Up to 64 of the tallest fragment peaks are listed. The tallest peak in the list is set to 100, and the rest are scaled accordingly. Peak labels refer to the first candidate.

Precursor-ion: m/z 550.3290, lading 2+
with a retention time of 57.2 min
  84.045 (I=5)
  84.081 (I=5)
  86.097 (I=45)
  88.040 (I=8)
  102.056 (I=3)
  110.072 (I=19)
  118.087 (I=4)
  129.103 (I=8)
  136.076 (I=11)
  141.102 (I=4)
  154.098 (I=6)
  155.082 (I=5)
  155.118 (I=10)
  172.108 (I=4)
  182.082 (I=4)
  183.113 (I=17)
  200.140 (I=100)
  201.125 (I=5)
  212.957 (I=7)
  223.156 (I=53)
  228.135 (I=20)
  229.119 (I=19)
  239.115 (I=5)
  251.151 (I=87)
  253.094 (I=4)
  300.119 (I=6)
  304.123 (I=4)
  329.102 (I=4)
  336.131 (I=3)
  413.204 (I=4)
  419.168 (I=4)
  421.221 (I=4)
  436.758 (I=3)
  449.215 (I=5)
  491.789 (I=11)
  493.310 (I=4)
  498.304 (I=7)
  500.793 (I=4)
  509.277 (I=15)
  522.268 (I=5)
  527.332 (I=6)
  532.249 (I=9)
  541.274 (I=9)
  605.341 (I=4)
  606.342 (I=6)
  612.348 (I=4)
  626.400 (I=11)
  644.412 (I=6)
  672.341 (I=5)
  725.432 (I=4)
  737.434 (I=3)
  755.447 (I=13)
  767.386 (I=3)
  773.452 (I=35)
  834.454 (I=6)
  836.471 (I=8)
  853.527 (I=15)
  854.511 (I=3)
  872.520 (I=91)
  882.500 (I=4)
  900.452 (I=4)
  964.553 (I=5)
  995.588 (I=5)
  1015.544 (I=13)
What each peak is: y1 at 118.087, y5 at 644.412, y6 at 773.452, y7 at 872.520, y8 2+ at 493.310, b2 at 228.135, b5 at 612.348, b6 at 725.432, b7 at 853.527, b8 2+ at 491.789, y2-H2O at 229.119, y5-H2O at 626.400, y6-H2O at 755.447, y7-H2O at 854.511, b8-H2O at 964.553, a2 at 200.140, internal IVER at 498.304, internal ERLK at 527.332, immonium E-H2O at 84.045, immonium K-NH3 at 84.081, immonium L/I at 86.097, immonium E at 102.056
Best match: NIVERLKEV
Match confidence: 0.95
Could also be: n/a
Modified residues: none
Formula: C48H86N14O15
Error: +3.4 ppm
Share of listed intensity explained: 51%
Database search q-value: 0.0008
Species: Homo sapiens
Measured neutral mass: 1098.643 Da
Residues whose order the peaks leave open: none

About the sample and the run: The material is from Homo sapiens. Recorded for this sample: extract: MHC class I immunoprecipitated peptides. These peptides were analyzed without prior protease digestion. Note that the instrument was orbitrap.